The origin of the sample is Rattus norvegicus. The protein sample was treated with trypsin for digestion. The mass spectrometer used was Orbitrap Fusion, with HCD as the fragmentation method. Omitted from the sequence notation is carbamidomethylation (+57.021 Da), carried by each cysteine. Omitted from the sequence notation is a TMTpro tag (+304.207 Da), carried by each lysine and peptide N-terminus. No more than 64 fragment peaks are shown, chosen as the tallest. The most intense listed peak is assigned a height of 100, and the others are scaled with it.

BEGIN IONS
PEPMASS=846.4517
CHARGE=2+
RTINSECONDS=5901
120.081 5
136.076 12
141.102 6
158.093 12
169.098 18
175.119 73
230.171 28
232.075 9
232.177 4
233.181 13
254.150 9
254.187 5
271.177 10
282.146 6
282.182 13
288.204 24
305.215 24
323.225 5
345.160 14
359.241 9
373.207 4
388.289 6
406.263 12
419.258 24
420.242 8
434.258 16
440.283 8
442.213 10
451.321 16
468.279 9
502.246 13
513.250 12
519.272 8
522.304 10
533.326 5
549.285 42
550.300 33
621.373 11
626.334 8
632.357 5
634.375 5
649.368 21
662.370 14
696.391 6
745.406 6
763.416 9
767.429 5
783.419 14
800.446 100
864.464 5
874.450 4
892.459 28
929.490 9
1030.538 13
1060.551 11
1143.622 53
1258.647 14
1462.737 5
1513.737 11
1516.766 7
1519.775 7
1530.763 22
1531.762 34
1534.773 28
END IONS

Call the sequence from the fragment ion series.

Precursor neutral mass is 1690.889 Da (m/z 846.4517, charge state 2+).

y ladder (C-terminus first), start = water + proton (19.018):
y1 175.119: +156.101 = R
y2 288.204: +113.085 = L/I
y3 359.241: +71.037 = A
y4 519.272: +160.031 = C(+57.02)
y5 632.357: +113.085 = L/I
y7 800.446: +168.089 = a gap consistent with A + P
y8 929.490: +129.044 = E
y9 1030.538: +101.048 = T
y10 1143.622: +113.084 = L/I
y11 1258.647: +115.025 = D
Taking the last y ion from MH+ leaves 433.25 = E with the terminal +304.21

Here is the b series, read from the N-terminus and starting from a proton (1.007):
b1 434.258: +433.251 = E with the terminal +304.21
b2 549.285: +115.027 = D
b3 662.370: +113.085 = L/I
b4 763.416: +101.046 = T
b5 892.459: +129.043 = E
b7 1060.551: +168.092 = a gap consistent with A + P

Sequence with mass gaps: EDLTE{168.092}LCALR. Mass does not tell L from I, so L stands for either.

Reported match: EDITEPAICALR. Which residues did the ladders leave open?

The gap of 168.092 is PA, calculated 168.090.
Peptide mass: 1690.888 Da (calculated).

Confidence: 0.99
Peak annotations: y1 = 175.119, y2 = 288.204, y3 = 359.241, y4 = 519.272, y5 = 632.357, y7 = 800.446, y8 = 929.490, y9 = 1030.538, y10 = 1143.622, y11 = 1258.647, b1 = 434.258, b2 = 549.285, b3 = 662.370, b4 = 763.416, b5 = 892.459, b7 = 1060.551, y1-NH3 = 158.093, y2-NH3 = 271.177, y4-NH3 = 502.246, y7-NH3 = 783.419, b4-H2O = 745.406, b5-H2O = 874.450, a1 = 406.263, a3 = 634.375, a5 = 864.464, PA-CO internal = 141.102, PA internal = 169.098, CA internal = 232.075, PAI internal = 282.182, AIC internal = 345.160, PAIC internal = 442.213, PAICA internal = 513.250, PAICAL internal = 626.334, tag ion = 305.215